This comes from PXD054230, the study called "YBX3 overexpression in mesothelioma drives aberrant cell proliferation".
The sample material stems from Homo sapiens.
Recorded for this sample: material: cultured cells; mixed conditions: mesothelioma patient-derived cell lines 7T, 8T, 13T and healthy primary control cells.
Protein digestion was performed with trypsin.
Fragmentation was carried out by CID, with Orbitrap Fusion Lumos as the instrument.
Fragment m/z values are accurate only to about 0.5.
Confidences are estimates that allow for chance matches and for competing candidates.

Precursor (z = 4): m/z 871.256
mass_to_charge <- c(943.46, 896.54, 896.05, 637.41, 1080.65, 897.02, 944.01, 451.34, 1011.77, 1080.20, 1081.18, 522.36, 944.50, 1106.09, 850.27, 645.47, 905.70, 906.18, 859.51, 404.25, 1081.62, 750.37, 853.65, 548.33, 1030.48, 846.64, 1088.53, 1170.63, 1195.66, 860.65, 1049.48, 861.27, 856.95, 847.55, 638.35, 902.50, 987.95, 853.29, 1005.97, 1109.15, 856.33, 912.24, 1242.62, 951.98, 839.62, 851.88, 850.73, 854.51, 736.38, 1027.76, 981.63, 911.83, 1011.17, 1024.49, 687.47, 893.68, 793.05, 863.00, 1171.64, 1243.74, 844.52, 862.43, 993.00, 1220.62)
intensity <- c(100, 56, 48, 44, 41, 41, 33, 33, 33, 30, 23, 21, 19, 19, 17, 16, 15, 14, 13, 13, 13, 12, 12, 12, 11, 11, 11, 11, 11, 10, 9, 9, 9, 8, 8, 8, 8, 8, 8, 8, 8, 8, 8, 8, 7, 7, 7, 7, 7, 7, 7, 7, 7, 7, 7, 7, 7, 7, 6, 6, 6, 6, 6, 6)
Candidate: (tmtpro)-VK(tmtpro)ASGPGLNTTGVPASLPVEFTIDAK(tmtpro) (confidence 0.90)
Matched intensity: 23%; Backbone bonds with an ion: 6 of 25; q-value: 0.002; Protein's organism: Homo sapiens; Measured neutral mass: 3480.995 Da; Stretches of unproven order: K2-L17, P18-T22
Fragment annotation: 404.25 = b1 | 451.34 = y1 | 522.36 = y2 | 637.41 = y3 | 638.35 = y3 iso1 | 750.37 = y4 | 846.64 = y13 2+ or b12 2+ | 896.05 = y14 2+ or b13 2+ | 981.63 = y6-NH3 | 1080.20 = b17 2+